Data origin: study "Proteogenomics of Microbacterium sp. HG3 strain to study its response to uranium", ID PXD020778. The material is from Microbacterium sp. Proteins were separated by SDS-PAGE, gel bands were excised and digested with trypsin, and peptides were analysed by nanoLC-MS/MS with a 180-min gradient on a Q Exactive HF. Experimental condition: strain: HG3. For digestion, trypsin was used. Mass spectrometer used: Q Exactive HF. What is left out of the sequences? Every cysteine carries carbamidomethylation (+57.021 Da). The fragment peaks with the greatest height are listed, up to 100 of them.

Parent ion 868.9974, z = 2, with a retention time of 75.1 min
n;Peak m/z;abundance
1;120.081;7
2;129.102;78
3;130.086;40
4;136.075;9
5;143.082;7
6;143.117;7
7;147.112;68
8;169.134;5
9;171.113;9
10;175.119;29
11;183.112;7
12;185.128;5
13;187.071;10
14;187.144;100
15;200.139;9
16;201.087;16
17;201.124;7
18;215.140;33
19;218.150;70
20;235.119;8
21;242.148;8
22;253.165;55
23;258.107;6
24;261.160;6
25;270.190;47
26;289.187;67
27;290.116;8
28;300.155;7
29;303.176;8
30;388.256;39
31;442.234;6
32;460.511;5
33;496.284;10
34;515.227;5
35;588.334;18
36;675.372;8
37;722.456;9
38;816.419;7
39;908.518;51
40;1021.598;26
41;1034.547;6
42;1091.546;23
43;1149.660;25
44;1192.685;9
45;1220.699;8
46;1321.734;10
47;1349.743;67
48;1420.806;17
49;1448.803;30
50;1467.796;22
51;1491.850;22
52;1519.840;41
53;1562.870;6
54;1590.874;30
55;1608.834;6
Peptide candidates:
#1 LRPELLGEIQAEVAAK (99%)
Monoisotopic mass: 1735.9832 Da; Error: -1.7 ppm; Share of listed intensity explained: 75%; Backbone bonds with an ion: 11 of 15; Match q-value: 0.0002; Measured neutral mass: 1735.980 Da; Stretches of unproven order: L1-R2, P3-E4, G7-E8
Identified fragments:
y1-18	129.102
y2	218.150
y1	147.112
b12	1349.743
y3	289.187
b2-17	253.165
b8	908.518
b2	270.190
b14	1519.840
y1-17	130.086
y4	388.256
b15	1590.874
b13	1448.803
b9	1021.598
b10	1149.660
y14	1467.796
a14	1491.850
y6	588.334
a13	1420.806
AE internal	201.087
b4	496.284
GE internal	187.071
y2-18	200.139
LG internal	171.113
b6	722.456
b11	1220.699
b12(2+)	675.372
IQ internal	242.148
LG-28 internal	143.117
AA internal	143.082
LGE internal	300.155
y2-17	201.124